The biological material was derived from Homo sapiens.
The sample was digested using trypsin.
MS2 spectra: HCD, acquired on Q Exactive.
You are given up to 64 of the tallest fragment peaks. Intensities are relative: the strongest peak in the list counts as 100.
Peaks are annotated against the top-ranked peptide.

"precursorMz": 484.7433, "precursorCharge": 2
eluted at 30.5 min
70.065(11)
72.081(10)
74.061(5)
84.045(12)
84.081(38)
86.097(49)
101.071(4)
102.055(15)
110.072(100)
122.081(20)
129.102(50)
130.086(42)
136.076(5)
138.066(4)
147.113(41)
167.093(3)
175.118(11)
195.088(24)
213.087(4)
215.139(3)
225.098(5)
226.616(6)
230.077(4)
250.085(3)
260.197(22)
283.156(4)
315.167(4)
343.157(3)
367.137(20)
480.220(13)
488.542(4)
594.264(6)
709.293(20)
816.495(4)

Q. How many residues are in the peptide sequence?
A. It contains 9 residues.

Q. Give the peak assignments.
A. 147.113 [y1 +K], 260.197 [y2 +I], 195.088 [b2 +HG], 367.137 [b4 +GD], 480.220 [b5 +I], 594.264 [b6 +N], 709.293 [b7 +D], 129.102 [y1-H2O], 130.086 [y1-NH3], 167.093 [a2], 230.077 [int. ND], 84.081 [Imm-K-NH3], 86.097 [Imm-L/I], 110.072 [Imm-H]

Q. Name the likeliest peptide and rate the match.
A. HGGDINDIK (prob. 0.99)

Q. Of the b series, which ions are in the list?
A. b2, b4, b5, b6 and b7.

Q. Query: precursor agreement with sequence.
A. A theoretical m/z of 484.7434 puts the error at -0.3 ppm.

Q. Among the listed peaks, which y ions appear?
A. y1 and y2.